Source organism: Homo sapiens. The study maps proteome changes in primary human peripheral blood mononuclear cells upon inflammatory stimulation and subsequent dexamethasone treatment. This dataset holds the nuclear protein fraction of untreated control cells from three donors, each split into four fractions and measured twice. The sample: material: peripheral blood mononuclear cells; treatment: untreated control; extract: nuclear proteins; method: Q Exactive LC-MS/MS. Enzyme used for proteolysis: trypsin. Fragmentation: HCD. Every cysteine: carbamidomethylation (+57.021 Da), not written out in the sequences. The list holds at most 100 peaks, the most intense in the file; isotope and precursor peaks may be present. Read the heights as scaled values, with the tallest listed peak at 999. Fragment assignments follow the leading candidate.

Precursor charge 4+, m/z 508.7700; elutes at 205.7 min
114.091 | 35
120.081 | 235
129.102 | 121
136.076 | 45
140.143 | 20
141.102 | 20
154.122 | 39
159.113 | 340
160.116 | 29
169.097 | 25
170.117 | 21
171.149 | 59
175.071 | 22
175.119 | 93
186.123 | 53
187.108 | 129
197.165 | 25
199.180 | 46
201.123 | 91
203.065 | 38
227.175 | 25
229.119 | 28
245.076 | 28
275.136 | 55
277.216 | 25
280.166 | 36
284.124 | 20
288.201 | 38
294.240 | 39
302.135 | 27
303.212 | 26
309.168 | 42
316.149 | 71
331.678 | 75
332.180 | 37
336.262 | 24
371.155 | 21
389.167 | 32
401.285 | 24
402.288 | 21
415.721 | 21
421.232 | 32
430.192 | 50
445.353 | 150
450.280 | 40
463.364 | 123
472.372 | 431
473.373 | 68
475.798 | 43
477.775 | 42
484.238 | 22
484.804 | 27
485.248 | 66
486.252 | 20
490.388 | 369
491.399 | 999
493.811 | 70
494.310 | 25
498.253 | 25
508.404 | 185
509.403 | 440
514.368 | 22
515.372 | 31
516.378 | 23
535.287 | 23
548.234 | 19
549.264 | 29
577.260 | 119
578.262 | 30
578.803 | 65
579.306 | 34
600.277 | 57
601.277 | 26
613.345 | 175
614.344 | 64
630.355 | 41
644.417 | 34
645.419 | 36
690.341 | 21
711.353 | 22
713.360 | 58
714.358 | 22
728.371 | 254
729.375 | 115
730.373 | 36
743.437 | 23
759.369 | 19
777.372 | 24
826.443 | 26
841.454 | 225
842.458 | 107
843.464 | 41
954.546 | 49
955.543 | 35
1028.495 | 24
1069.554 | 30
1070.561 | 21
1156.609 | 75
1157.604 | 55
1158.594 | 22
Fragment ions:
303.212: y2
450.280: y3
613.345: y4
728.371: y5
841.454: y6
421.232: y6++
954.546: y7
477.775: y7++
1069.554: y8
535.287: y8++
1156.609: y9
578.803: y9++
186.123: b2
430.192: b4
577.260: b5
690.341: b6
777.372: b7
129.102: y1-H2O
711.353: y5-NH3
169.097: b2-NH3
759.369: b7-H2O
549.264: a5
284.124: internal VSD-H2O
302.135: internal VSD
316.149: internal SDI
389.167: internal SVSD
120.081: imm. F
136.076: imm. Y
578.262: b5 13C
579.306: y9++ 13C
614.344: y4 13C
729.375: y5 13C
730.373: y5 13C2
842.458: y6 13C
843.464: y6 13C2
955.543: y7 13C
1070.561: y8 13C
1157.604: y9 13C
Candidates, best first: {"GKEDFLSVSDIIDYFRK": 0.90}
Elemental formula: C93H142N22O29
Calculated monoisotopic mass: 2031.0313 Da
Explained intensity: 33%
Bonds covered: 13 of 16
Precursor neutral mass: 2031.051 Da